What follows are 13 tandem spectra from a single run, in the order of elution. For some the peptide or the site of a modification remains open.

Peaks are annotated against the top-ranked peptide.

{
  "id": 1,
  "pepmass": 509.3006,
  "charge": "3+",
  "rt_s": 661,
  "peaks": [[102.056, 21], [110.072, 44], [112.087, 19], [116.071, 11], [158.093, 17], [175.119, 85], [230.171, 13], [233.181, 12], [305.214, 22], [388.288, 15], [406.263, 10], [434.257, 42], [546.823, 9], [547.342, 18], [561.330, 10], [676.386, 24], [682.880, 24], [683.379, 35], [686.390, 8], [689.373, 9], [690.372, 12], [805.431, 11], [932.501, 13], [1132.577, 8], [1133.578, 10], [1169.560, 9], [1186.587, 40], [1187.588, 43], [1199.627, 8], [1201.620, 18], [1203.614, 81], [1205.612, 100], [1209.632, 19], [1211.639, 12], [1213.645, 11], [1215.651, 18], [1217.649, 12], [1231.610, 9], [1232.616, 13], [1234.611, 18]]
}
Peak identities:
175.119	y1
546.823	y6^2
434.257	b1
547.342	b2
676.386	b3
805.431	b4
158.093	y1-17
406.263	a1
102.056	E immonium
112.087	R-17 immonium
305.214	cleaved tag
Peptide matches:
* [TMTpro]-ELEENK[TMTpro]R | 75%
* [TMTpro]-ELEEK[TMTpro]NR | 20%

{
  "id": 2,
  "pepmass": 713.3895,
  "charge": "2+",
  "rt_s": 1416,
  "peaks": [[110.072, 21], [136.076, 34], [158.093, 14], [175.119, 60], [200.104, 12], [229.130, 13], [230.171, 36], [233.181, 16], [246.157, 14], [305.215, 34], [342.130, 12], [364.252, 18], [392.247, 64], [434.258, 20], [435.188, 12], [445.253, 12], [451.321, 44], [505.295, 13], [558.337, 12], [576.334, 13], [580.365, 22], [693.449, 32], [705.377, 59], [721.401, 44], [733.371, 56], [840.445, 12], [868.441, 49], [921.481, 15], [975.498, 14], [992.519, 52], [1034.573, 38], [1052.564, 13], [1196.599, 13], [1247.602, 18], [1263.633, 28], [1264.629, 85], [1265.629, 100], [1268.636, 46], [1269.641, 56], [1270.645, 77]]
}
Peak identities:
175.119	y1
246.157	y2
445.253	y4
558.337	y5
721.401	y6
921.481	y8
992.519	y9
434.258	b1
505.295	b2
576.334	b3
705.377	b4
868.441	b5
1052.564	b7
158.093	y1-17
229.130	y2-17
975.498	y9-17
840.445	a5
435.188	internal AAEY
136.076	Y immonium
305.215	cleaved tag
Peptide matches:
* [TMTpro]-EAAEYIAQAR | 99%
Protein match: Peroxisomal biogenesis factor 3 (Pex3, Q9QXY9); Organism: Mus musculus; Residues the ladder does not order: none

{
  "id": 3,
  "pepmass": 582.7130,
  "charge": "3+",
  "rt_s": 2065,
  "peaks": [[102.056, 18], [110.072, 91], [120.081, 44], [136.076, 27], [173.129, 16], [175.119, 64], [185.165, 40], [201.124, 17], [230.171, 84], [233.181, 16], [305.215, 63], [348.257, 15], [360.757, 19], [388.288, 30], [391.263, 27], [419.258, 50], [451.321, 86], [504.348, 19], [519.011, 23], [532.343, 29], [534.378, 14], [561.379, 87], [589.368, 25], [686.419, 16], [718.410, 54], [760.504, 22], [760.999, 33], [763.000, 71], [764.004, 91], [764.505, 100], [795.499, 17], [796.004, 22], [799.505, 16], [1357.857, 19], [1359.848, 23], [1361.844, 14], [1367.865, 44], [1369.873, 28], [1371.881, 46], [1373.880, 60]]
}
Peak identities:
451.321	y1
534.378	y4^2
419.258	b1
532.343	b2
686.419	b4-64
799.505	b5-64
391.263	a1
504.348	a2
561.379	precursor-64^3
305.215	cleaved tag
Peptide matches:
* [TMTpro]-NLM[Oxidation]ALK[TMTpro]K[TMTpro] | 90%
Protein match: Palmitoyl-protein thioesterase 1 (Ppt1, O88531); Organism: Mus musculus; Residues the ladder does not order: A4-K6

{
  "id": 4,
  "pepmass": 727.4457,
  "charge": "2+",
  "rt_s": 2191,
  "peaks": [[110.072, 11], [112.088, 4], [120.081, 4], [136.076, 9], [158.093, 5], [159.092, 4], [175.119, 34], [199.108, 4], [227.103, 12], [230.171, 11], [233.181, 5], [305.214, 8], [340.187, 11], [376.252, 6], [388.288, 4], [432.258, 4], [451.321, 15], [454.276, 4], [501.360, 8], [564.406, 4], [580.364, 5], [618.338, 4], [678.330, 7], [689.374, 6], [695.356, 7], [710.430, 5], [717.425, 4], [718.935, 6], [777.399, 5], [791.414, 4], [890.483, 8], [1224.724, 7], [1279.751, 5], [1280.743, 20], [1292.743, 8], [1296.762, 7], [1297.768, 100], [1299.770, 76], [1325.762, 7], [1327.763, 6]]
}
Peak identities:
451.321	y1
564.406	y2
678.330	b3
777.399	b4
890.483	b5
718.935	precursor-17^2
305.214	cleaved tag
Peptide matches:
* [TMTpro]-EEDVIIK[TMTpro] | 90%
Protein match: Solute carrier family 22 (organic cation transporter), member 26 (Slc22a26, Q91WJ2); Organism: Mus musculus; Residues the ladder does not order: E1-D3

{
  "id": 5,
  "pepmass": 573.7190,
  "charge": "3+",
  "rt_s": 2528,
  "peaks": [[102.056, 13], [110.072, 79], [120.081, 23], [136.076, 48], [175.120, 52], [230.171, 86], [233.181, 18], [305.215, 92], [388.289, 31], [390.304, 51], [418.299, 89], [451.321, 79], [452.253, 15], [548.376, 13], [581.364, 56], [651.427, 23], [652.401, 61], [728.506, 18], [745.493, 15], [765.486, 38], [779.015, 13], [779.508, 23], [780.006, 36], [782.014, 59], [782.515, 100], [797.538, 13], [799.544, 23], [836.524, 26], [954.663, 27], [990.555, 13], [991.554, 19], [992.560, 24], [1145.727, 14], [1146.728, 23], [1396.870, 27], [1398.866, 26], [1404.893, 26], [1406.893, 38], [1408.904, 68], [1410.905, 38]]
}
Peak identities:
451.321	y1
954.663	y3
652.401	b3
765.486	b4
836.524	b5
120.081	F immonium
305.215	cleaved tag
Peptide matches:
* [TMTpro]-SFLLAK[TMTpro]K[TMTpro] | 90%
Protein match: Small ribosomal subunit protein mS39 (Ptcd3, Q14C51); Organism: Mus musculus; Residues the ladder does not order: S1-L3

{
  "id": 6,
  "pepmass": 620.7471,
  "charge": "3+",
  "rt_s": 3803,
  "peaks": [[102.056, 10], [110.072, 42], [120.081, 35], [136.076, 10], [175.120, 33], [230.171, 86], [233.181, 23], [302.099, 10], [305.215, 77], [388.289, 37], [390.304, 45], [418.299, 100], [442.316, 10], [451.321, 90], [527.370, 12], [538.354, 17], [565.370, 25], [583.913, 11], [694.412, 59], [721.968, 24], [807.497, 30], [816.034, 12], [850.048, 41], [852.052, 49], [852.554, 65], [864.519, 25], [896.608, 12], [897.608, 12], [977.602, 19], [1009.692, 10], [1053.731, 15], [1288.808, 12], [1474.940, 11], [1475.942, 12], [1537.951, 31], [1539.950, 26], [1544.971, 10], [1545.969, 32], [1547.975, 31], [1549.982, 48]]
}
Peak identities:
451.321	y1
442.316	y2^2
1053.731	y4
527.370	y4^2
583.913	y5^2
721.968	y7^2
418.299	b1
565.370	b2
694.412	b3
807.497	b4
864.519	b5
977.602	b6
390.304	a1
102.056	E immonium
120.081	F immonium
305.215	cleaved tag
Peptide matches:
* [TMTpro]-IFELGLK[TMTpro]K[TMTpro] | 99%
Residues the ladder does not order: none

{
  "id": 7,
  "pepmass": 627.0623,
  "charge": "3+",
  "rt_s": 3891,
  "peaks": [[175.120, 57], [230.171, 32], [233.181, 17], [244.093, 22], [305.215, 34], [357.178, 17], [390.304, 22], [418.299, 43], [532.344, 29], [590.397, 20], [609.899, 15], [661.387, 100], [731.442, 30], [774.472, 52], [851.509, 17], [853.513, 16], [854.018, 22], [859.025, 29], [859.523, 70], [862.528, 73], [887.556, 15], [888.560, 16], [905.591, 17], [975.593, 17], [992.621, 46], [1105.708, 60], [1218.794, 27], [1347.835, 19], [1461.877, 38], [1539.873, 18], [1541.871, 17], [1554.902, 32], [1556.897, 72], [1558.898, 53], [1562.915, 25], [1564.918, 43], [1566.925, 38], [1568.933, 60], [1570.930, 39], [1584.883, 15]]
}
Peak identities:
175.120	y1
905.591	y5
992.621	y6
1105.708	y7
1218.794	y8
609.899	y8^2
1347.835	y9
1461.877	y10
731.442	y10^2
418.299	b1
532.344	b2
661.387	b3
774.472	b4
887.556	b5
590.397	y2-17
888.560	y5-17
975.593	y6-17
390.304	a1
244.093	internal NE
357.178	internal NEI
305.215	cleaved tag
Peptide matches:
* [TMTpro]-INEILSNALK[TMTpro]R | 99%
Protein match: Heterogeneous nuclear ribonucleoprotein M (Hnrnpm, Q9D0E1); Organism: Mus musculus; Residues the ladder does not order: N7-K10

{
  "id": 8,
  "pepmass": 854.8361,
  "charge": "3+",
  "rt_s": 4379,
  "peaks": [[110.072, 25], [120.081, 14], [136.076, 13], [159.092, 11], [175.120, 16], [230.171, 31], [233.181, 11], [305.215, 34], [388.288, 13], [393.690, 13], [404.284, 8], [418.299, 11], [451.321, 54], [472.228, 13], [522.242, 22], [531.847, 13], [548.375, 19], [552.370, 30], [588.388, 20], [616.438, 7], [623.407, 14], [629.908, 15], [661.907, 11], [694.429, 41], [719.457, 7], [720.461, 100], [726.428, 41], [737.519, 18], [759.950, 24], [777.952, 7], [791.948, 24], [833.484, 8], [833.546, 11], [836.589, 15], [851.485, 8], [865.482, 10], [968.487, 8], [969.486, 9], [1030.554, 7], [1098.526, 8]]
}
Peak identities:
451.321	y1
552.370	y2
623.407	y3
720.461	y4
833.546	y5
737.519	b1
836.589	b2
531.847	b4^2
588.388	b5^2
661.907	b6^2
726.428	b7^2
791.948	b8^2
865.482	b9^2
120.081	F immonium
305.215	cleaved tag
Peptide matches:
* [TMTpro]-K[TMTpro]VPELM[Oxidation]EMFLPATK[TMTpro] | 99%
Protein match: AP-1 complex subunit gamma-1 (Ap1g1, P22892); Organism: Mus musculus; Residues the ladder does not order: P3-E4

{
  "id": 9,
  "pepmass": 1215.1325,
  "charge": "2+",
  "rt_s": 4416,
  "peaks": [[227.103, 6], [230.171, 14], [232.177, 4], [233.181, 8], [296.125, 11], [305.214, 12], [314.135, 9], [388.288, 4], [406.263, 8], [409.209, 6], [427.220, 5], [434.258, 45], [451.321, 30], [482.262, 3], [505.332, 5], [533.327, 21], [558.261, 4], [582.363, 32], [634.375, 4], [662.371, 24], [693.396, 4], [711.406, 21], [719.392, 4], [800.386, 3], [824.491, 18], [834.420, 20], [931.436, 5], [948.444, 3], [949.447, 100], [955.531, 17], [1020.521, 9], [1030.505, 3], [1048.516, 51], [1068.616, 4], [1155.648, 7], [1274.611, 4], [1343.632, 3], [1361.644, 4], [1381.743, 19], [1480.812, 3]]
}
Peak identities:
451.321	y1
582.363	y2
711.406	y3
824.491	y4
955.531	y5
1068.616	y6
1155.648	y7
1381.743	y9
1480.812	y10
434.258	b1
533.327	b2
662.371	b3
719.392	b4
834.420	b5
949.447	b6
1048.516	b7
1274.611	b9
1361.644	b10
693.396	y3-18
931.436	b6-18
1030.505	b7-18
1343.632	b10-18
406.263	a1
505.332	a2
634.375	a3
1020.521	a7
227.103	internal PE
296.125	internal PES-18
314.135	internal PES
427.220	internal PESI
558.261	internal PESIM
305.214	cleaved tag
Peptide matches:
* [TMTpro]-EVEGDDVPESIMLEMK[TMTpro] | 99%
Protein match: Heterogeneous nuclear ribonucleoprotein U-like protein 2 (Hnrnpul2, Q00PI9); Organism: Mus musculus; Residues the ladder does not order: P8-E9

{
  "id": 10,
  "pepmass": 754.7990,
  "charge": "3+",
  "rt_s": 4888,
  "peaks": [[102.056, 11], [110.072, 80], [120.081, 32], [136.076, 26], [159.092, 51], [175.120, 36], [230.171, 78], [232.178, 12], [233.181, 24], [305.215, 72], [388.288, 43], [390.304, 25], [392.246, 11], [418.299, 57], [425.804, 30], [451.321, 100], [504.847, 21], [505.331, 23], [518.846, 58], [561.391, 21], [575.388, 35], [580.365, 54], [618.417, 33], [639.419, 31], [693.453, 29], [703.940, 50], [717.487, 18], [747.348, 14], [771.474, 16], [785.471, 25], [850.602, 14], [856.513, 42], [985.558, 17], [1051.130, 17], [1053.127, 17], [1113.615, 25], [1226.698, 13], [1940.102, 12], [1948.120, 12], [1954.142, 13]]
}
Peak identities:
451.321	y1
580.365	y2
693.453	y3
856.513	y4
985.558	y5
1113.615	y6
1226.698	y7
418.299	b1
850.602	b2
425.804	b2^2
518.846	b3^2
575.388	b4^2
639.419	b5^2
703.940	b6^2
785.471	b7^2
390.304	a1
102.056	E immonium
136.076	Y immonium
159.092	W immonium
305.215	cleaved tag
Peptide matches:
* [TMTpro]-LK[TMTpro]WIQEYLEK[TMTpro] | 99%
Protein match: Stromal cell-derived factor 1 (Cxcl12, P40224); Organism: Mus musculus; Residues the ladder does not order: none

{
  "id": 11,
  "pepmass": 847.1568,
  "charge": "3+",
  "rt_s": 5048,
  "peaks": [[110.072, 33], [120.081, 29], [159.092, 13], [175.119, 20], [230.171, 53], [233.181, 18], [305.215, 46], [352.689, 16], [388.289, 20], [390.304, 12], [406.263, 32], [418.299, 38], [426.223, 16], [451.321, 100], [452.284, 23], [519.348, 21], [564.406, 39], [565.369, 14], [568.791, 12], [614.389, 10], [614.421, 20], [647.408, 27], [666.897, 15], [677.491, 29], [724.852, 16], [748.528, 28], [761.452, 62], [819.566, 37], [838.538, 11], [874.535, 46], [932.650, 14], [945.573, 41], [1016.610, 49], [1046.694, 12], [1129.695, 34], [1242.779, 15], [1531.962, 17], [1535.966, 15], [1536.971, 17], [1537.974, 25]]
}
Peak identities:
451.321	y1
614.389	y2
761.452	y3
406.263	b1
647.408	b6^2
120.081	F immonium
305.215	cleaved tag
Peptide matches:
* [TMTpro]-TK[TMTpro]ANNRVADEAFYK[TMTpro] | 50%
* [TMTpro]-FIYGK[TMTpro]DVFEAFYK[TMTpro] | 30%
Looks chimeric with: [TMTpro]-TLQNIAALLK[TMTpro]/2 at m/z 847.05, with b2 519.348, y2 564.406, y3 677.491, y4 748.528, y5 819.566, b5 874.535, y6 932.650, b6 945.573, b7 1016.610, y7 1046.694, b8 1129.695, b9 1242.779

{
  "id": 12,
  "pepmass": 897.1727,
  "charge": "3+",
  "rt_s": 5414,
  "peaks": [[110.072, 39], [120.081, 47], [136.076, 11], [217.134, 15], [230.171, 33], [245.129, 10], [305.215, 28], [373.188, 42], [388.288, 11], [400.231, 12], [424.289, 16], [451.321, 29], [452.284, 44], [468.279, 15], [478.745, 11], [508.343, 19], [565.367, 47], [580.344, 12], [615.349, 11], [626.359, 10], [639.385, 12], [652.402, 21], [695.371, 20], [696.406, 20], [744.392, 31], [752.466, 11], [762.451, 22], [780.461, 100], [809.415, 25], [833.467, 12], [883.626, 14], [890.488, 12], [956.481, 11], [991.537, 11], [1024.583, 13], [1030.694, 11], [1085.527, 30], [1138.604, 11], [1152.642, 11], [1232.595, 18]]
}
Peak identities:
451.321	y1
883.626	y2
1030.694	y3
452.284	b1
580.344	b2
695.371	b3
809.415	b4
956.481	b5
1085.527	b6
1232.595	b7
424.289	a1
120.081	F immonium
305.215	cleaved tag
Peptide matches:
* [TMTpro]-FQDNFEFIQWFK[TMTpro]K[TMTpro] | 99%
Protein match: Microtubule-associated protein RP/EB family member 3 (Mapre3, Q6PER3); Organism: Mus musculus; Residues the ladder does not order: I8-W10

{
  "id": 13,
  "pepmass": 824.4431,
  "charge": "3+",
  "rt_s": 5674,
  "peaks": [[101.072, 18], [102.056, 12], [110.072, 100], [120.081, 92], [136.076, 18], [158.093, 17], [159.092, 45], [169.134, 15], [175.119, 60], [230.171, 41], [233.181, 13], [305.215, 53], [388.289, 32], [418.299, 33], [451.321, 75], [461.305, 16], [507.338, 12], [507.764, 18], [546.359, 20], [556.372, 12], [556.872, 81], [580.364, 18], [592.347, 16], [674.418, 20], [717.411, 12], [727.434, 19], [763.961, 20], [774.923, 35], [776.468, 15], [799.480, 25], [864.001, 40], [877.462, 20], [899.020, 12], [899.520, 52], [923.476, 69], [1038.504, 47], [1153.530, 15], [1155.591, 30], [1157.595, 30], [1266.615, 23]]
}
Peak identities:
175.119	y1
923.476	y7
1038.504	y8
1153.530	y9
1266.615	y10
418.299	b1
546.359	b2
674.418	b3
717.411	b9^2
774.923	b10^2
158.093	y1-17
101.072	Q immonium
120.081	F immonium
159.092	W immonium
305.215	cleaved tag
Peptide matches:
* [TMTpro]-LQQFLRDLDDFQSWLSR | 99%
Protein match: Spectrin beta chain, non-erythrocytic 1 (Sptbn1, Q62261); Organism: Mus musculus; Residues the ladder does not order: F4-D7, F11-S16

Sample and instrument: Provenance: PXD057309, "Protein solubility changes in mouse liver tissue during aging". The sample analysed here came from Mus musculus. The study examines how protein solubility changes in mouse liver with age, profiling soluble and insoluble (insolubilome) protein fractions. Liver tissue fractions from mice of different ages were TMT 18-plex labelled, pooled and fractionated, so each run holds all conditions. Conditions of this sample: run type: fraction series; material: liver; fraction: 22. Protease: trypsin. Spectra from Orbitrap Exploris 480, fragmentation method HCD.